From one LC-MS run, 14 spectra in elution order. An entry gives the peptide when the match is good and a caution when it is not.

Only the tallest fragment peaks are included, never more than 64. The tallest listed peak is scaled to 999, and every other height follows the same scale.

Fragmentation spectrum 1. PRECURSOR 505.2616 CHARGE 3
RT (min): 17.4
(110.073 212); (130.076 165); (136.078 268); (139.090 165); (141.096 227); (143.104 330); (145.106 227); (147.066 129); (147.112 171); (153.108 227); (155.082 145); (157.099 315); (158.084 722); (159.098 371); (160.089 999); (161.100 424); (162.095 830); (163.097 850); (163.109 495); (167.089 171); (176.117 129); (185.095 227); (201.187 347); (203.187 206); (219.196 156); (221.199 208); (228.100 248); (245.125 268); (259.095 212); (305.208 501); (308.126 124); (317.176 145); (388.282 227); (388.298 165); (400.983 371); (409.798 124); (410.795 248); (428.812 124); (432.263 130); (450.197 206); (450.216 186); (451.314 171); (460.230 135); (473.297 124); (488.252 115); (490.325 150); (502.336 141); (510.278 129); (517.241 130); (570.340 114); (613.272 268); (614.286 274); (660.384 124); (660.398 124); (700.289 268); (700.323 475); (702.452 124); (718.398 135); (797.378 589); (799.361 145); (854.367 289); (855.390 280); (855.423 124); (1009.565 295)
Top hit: (+42.01)-ANK(+304.21)GPSYGMSR
Chance of being right: 0.90
Calculated monoisotopic mass: 1512.7662 Da; Bonds covered: 4 of 10; Species: Felis catus; Measured neutral mass: 1512.763 Da
Matched peaks: 854.367 is y(8) | 136.078 is immonium Y | 245.125 is y(2)-17 | 613.272 is y(5) | 228.100 is b(2) | 450.216 is y(4) | 660.398 is b(3)

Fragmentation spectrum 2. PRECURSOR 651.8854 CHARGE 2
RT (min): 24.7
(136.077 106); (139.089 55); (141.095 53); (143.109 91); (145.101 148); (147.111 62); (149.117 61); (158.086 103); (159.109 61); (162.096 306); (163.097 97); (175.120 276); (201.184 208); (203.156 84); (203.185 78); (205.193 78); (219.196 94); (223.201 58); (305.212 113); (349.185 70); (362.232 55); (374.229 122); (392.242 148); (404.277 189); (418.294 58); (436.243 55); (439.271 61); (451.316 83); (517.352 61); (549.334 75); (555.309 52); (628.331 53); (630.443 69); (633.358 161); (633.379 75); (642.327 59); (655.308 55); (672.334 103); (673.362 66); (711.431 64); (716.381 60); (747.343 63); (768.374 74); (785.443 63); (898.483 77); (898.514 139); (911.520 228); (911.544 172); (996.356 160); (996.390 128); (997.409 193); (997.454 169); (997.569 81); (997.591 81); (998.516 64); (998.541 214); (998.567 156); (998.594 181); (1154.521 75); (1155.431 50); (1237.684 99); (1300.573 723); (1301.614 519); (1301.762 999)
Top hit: (+304.21)-SPSGTLPALR
Chance of being right: 0.90
Calculated monoisotopic mass: 1301.7610 Da; Bonds covered: 3 of 9; Measured neutral mass: 1301.756 Da
Matched peaks: 175.120 is y(1) | 911.520 is y(9) | 633.358 is b(4) | 392.242 is b(1) | 305.212 is cleaved tag | 997.569 is b(8)-18 | 439.271 is y(4)-17 | 716.381 is b(5)-18

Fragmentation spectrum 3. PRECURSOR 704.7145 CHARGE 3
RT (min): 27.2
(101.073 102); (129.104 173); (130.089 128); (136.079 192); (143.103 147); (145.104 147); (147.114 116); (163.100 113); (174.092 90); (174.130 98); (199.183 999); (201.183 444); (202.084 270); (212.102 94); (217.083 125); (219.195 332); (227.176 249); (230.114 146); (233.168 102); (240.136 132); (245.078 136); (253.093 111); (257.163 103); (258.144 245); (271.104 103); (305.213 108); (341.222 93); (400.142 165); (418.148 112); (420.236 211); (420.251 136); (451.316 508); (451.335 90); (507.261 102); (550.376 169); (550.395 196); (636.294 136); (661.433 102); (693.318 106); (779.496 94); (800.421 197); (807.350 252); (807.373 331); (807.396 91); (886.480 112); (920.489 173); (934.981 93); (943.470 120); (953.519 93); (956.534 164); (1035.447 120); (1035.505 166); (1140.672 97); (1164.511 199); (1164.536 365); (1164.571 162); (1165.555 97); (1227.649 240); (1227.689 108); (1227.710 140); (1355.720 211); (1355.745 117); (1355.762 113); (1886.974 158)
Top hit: (+304.21)-DHAEQQHIAAQQK(+304.21)
Chance of being right: 0.90
Calculated monoisotopic mass: 2111.1333 Da; Bonds covered: 4 of 12; Species: Felis catus; Measured neutral mass: 2111.122 Da
Matched peaks: 451.316 is y(1) | 420.236 is b(1) | 1227.710 is y(8) | 1355.762 is y(9) | 305.213 is cleaved tag

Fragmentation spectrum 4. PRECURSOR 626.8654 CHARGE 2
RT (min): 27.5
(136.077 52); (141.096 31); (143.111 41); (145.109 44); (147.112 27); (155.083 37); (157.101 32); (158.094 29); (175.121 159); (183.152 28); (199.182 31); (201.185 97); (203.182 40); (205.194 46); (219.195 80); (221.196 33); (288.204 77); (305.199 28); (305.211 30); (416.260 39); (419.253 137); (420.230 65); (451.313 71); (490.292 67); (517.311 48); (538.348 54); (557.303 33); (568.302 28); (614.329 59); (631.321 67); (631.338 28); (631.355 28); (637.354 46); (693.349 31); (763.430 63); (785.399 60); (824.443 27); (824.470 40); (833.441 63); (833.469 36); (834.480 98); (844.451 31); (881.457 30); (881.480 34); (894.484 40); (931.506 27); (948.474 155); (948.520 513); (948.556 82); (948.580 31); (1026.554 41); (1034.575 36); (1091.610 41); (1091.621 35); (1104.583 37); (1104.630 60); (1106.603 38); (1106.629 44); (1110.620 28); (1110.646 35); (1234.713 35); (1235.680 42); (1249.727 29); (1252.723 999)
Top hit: (+304.21)-NAFVTGIAR
Chance of being right: 0.90
Calculated monoisotopic mass: 1251.7242 Da; Bonds covered: 7 of 8; Measured neutral mass: 1251.716 Da
Matched peaks: 1252.723 is precursor | 175.121 is y(1) | 419.253 is b(1) | 834.480 is y(8) | 490.292 is b(2) | 517.311 is y(5) | 637.354 is b(3) | 894.484 is b(6) | 416.260 is y(4) | 305.211 is cleaved tag | 158.094 is y(1)-17

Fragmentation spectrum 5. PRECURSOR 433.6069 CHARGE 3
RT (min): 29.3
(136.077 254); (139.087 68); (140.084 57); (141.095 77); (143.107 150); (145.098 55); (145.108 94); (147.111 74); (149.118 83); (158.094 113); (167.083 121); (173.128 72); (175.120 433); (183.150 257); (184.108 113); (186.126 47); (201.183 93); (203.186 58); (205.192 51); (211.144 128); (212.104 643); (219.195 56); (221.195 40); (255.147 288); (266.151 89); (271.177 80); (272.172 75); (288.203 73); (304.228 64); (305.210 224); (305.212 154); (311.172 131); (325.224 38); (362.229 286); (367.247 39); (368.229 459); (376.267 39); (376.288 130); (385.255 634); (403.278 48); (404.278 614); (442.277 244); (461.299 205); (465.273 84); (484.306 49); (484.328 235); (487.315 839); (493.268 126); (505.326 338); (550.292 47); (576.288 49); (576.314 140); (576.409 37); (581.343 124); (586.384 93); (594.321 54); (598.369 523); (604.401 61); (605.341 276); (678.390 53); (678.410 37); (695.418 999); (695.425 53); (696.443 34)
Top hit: (+304.21)-VTVPNVPIR
Chance of being right: 0.99
Calculated monoisotopic mass: 1297.8025 Da; Bonds covered: 8 of 8; Measured neutral mass: 1297.799 Da
Matched peaks: 695.418 is y(6) | 487.315 is b(2)-18 | 212.104 is internal PN | 385.255 is y(3) | 404.278 is b(1) | 598.369 is y(5) | 368.229 is y(3)-17 | 175.120 is y(1) | 505.326 is b(2) | 183.150 is internal PI-28 | 484.328 is y(4) | 305.212 is cleaved tag | 311.172 is internal VPN | 376.288 is a(1) | 211.144 is internal PI | 581.343 is y(5)-17 | 158.094 is y(1)-17 | 184.108 is internal PN-28 | 586.384 is b(3)-18 | 271.177 is y(2)-17 | 288.203 is y(2) | 604.401 is b(3) | 678.390 is y(6)-17 | 367.247 is y(3)-18 | 576.409 is a(3)

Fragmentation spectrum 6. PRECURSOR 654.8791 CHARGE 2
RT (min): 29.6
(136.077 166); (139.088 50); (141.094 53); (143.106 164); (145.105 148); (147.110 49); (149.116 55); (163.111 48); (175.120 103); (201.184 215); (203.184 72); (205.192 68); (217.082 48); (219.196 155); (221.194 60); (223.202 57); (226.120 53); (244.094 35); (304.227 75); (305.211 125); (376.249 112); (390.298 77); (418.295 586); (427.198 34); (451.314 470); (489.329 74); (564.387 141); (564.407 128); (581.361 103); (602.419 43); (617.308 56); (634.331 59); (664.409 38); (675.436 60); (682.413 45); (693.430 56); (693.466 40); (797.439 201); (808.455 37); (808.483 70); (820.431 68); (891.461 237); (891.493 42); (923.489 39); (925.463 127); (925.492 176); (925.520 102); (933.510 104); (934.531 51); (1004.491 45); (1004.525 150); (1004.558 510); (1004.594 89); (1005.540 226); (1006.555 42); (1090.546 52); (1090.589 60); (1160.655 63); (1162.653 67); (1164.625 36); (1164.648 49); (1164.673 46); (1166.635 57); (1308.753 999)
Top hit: (+304.21)-ALLQEQFR
Chance of being right: 0.35
Other possibilities: (+304.21)-ALLEFAQGR, 0.20; none of these, 0.45
Measured neutral mass: 1307.744 Da
Matched peaks, assuming the first: 1308.753 is precursor | 305.211 is cleaved tag | 376.249 is b(1) | 933.510 is y(7) | 175.120 is y(1) | 489.329 is b(2) | 820.431 is y(6) | 602.419 is b(3)

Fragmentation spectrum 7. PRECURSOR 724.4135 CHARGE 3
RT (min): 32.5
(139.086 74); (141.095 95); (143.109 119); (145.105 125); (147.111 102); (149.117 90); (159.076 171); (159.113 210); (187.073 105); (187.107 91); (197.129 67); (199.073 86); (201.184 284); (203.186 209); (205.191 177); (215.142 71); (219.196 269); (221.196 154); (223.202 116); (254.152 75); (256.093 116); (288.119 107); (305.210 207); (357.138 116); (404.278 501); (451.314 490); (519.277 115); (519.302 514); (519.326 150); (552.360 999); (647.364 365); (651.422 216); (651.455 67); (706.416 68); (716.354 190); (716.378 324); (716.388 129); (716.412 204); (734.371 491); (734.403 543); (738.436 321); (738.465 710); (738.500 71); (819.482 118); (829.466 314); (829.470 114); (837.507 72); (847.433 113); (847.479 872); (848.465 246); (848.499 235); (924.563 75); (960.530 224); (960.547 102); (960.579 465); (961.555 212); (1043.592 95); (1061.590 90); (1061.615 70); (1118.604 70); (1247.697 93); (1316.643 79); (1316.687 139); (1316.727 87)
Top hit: (+304.21)-VDQSILTGESVSVTK(+304.21)
Chance of being right: 0.99
Calculated monoisotopic mass: 2170.2306 Da; Bonds covered: 12 of 14; Species: Felis catus; Measured neutral mass: 2170.219 Da
Matched peaks: 552.360 is y(2) | 847.479 is b(5) | 738.465 is y(4) | 734.403 is b(4) | 519.302 is b(2) | 404.278 is b(1) | 451.314 is y(1) | 960.579 is b(6) | 647.364 is b(3) | 651.422 is y(3) | 159.113 is internal SV-28 | 305.210 is cleaved tag | 159.076 is internal TG | 1316.687 is b(10)-18 | 716.388 is b(4)-18 | 819.482 is a(5) | 829.470 is b(5)-18 | 288.119 is internal TGE | 1043.592 is b(7)-18 | 1247.697 is b(9) | 187.107 is internal SV | 924.563 is y(6) | 1061.615 is b(7)

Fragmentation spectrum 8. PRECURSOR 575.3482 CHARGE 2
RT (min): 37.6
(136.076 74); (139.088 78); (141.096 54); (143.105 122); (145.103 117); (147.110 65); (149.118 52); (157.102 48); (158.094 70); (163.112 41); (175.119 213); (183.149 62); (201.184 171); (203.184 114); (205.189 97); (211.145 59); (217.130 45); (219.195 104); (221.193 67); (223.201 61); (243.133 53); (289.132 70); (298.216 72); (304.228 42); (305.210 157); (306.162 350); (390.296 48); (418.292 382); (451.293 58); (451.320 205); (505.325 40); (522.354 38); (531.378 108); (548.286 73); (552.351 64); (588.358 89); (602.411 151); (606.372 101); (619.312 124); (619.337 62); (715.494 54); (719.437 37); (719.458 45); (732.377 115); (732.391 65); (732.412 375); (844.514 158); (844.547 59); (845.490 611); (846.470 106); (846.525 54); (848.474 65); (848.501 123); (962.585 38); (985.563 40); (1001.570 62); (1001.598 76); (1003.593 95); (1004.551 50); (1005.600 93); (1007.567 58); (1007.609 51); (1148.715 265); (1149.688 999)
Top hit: (+304.21)-ILAIEMR
Chance of being right: 0.99
Calculated monoisotopic mass: 1148.6894 Da; Bonds covered: 6 of 6; Species: Felis catus; Measured neutral mass: 1148.682 Da
Matched peaks: 1149.688 is precursor | 418.292 is b(1) | 732.412 is y(6) | 306.162 is y(2) | 175.119 is y(1) | 305.210 is cleaved tag | 602.411 is b(3) | 619.312 is y(5) | 531.378 is b(2) | 548.286 is y(4) | 289.132 is y(2)-17 | 158.094 is y(1)-17 | 844.547 is b(5) | 715.494 is b(4) | 390.296 is a(1)

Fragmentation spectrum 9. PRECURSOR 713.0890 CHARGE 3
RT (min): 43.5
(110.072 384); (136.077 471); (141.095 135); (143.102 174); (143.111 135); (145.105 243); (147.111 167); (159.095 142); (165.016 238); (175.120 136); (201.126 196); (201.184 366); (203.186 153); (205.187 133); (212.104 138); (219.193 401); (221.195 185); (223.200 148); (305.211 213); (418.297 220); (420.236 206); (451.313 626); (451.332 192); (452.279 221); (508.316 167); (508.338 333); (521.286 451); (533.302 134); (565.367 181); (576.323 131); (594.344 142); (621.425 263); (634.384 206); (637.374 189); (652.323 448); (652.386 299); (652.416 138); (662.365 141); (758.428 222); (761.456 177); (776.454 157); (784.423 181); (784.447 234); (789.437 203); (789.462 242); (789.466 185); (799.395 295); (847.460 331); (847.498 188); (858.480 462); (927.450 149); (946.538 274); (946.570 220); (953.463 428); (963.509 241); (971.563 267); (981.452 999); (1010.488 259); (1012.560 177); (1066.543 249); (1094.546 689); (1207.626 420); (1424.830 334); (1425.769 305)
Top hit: (+304.21)-DGVTVAVISGEALGIK(+304.21)
Chance of being right: 0.75
Other possibilities: none of these, 0.25
Measured neutral mass: 2136.245 Da
Matched peaks: 451.313 is y(1) | 946.538 is b(7) | 621.425 is y(3) | 758.428 is b(5)-18 | 305.211 is cleaved tag | 420.236 is b(1) | 637.374 is y(10)-17^2+ | 847.498 is b(6) | 776.454 is b(5) | 576.323 is b(3)

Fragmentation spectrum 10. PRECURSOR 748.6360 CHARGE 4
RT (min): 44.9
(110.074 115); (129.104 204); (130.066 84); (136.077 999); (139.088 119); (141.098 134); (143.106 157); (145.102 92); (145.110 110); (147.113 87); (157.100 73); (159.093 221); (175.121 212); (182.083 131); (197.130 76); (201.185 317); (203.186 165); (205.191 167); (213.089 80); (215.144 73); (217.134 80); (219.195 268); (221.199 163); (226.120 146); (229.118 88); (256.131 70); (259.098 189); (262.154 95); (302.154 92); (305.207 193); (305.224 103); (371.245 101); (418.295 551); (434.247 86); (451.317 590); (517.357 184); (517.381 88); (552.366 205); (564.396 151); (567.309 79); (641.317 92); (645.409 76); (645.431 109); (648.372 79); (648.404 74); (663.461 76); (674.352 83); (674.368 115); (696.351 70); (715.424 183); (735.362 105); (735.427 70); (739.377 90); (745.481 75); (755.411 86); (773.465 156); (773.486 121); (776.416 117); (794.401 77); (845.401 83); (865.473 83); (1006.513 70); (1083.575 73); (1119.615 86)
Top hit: (+304.21)-IVQQWNLQDNDDDQLFYTK(+304.21)
Chance of being right: 0.90
Calculated monoisotopic mass: 2990.5235 Da; Bonds covered: 7 of 18; Species: Felis catus; Measured neutral mass: 2990.515 Da
Matched peaks: 136.077 is immonium Y | 451.317 is y(1) | 418.295 is b(1) | 159.093 is immonium W | 552.366 is y(2) | 517.357 is b(2) | 715.424 is y(3) | 773.486 is b(4) | 645.431 is b(3) | 745.481 is a(4)

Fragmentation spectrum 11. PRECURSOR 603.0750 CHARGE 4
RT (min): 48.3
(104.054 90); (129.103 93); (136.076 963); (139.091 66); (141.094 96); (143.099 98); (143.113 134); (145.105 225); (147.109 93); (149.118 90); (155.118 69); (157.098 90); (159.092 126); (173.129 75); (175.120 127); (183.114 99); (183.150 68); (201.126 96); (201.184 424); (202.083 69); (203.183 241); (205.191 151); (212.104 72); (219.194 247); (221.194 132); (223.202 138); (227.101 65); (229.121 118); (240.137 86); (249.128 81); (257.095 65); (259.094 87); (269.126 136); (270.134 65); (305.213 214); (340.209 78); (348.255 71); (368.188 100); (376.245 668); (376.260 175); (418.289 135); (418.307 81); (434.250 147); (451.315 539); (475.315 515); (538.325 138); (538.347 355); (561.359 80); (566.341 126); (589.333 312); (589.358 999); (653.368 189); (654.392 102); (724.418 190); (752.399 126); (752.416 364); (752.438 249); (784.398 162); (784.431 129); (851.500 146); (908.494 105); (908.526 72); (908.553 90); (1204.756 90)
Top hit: (+304.21)-AVNYVGAGTVEFIMDSK(+304.21)
Chance of being right: 0.99
Calculated monoisotopic mass: 2408.2871 Da; Bonds covered: 10 of 16; Species: Felis catus; Measured neutral mass: 2408.271 Da
Matched peaks: 589.358 is b(3) | 136.076 is immonium Y | 376.245 is b(1) | 451.315 is y(1) | 475.315 is b(2) | 752.416 is b(4) | 538.347 is y(2) | 305.213 is cleaved tag | 653.368 is y(3) | 851.500 is b(5) | 784.431 is y(4) | 104.054 is immonium M | 157.098 is internal VG | 561.359 is a(3) | 908.526 is b(6) | 348.255 is a(1)

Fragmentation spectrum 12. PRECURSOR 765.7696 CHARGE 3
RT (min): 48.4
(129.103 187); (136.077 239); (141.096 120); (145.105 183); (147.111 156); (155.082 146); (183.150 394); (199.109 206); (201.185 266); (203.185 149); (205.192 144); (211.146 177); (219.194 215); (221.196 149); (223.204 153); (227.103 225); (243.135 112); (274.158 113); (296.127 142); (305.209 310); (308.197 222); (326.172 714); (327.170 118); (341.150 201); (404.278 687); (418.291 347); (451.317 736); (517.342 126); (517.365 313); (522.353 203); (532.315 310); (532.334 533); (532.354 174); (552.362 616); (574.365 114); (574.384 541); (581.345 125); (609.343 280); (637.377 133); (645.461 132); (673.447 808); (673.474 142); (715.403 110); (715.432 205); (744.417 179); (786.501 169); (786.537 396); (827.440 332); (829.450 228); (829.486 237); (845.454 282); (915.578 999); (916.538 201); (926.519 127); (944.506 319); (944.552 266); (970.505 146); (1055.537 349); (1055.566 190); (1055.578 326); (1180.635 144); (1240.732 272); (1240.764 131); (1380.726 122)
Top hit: (+304.21)-VIGVLEPLDPENYTK(+304.21)
Chance of being right: 0.99
Calculated monoisotopic mass: 2294.2983 Da; Bonds covered: 10 of 14; Species: Felis catus; Measured neutral mass: 2294.287 Da
Matched peaks: 915.578 is b(6) | 673.447 is b(4) | 451.317 is y(1) | 326.172 is internal PLD | 404.278 is b(1) | 552.362 is y(2) | 574.384 is b(3) | 786.537 is b(5) | 517.365 is b(2) | 305.209 is cleaved tag | 1240.732 is b(9) | 136.077 is immonium Y | 715.432 is y(3) | 1055.566 is y(6) | 645.461 is a(4) | 1380.726 is y(9)

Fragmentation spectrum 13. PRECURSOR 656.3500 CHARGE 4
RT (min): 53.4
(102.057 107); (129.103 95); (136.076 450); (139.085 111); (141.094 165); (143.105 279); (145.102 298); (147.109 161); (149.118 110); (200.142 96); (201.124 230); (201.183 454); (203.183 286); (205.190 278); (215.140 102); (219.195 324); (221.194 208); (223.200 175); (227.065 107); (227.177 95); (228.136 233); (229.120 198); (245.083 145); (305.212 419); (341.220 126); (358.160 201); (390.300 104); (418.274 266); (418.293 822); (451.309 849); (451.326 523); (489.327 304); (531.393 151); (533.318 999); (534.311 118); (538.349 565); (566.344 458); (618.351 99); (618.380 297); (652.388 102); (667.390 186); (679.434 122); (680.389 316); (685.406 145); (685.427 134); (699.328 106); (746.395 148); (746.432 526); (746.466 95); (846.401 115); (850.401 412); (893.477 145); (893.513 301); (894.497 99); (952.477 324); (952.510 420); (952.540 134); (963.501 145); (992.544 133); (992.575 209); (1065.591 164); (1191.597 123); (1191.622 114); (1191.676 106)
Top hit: (+304.21)-LDFTGNLIEDIEDGTFSK(+304.21)
Chance of being right: 0.90
Calculated monoisotopic mass: 2621.3686 Da; Bonds covered: 8 of 17; Species: Felis catus; Measured neutral mass: 2621.371 Da
Matched peaks: 533.318 is b(2) | 418.293 is b(1) | 538.349 is y(2) | 451.326 is y(1) | 952.510 is b(6) | 305.212 is cleaved tag | 680.389 is b(3) | 358.160 is internal IED | 1065.591 is b(7) | 963.501 is y(15)-17^2+ | 685.427 is y(3) | 341.220 is internal NLI | 390.300 is a(1) | 652.388 is a(3)

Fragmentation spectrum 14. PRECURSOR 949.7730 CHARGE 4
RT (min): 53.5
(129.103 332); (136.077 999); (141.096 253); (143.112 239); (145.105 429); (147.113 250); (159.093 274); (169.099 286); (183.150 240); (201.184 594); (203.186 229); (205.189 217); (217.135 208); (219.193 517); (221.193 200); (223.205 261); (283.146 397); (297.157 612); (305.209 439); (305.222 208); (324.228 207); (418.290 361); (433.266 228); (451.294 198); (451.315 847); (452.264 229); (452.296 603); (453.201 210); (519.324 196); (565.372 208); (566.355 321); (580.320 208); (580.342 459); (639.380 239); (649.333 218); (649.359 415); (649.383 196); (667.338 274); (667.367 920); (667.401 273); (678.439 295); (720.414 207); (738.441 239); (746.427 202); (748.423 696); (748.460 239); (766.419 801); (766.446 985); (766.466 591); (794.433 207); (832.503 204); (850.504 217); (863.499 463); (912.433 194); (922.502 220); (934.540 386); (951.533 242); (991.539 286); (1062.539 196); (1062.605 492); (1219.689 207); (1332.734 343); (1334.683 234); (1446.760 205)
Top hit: (+304.21)-FQSVPAQPGQTSPLLQYFGILLDQGQLNK(+304.21)
Chance of being right: 0.90
Calculated monoisotopic mass: 3795.0821 Da; Bonds covered: 10 of 28; Species: Felis catus; Measured neutral mass: 3795.063 Da
Matched peaks: 136.077 is immonium Y | 766.446 is b(4) | 667.367 is b(3) | 451.315 is y(1) | 748.423 is b(4)-18 | 297.157 is internal PAQ | 1062.605 is b(7) | 863.499 is b(5) | 580.342 is b(2) | 649.359 is b(3)-18 | 934.540 is b(6) | 678.439 is y(3) | 639.380 is a(3) | 565.372 is y(2) | 324.228 is internal PLL | 1219.689 is y(8)

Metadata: The sample originates from Felis catus. Conditions of this sample: time: 7 days post-infection. Peptides were generated by digestion with trypsin. Data were collected on TripleTOF 5600.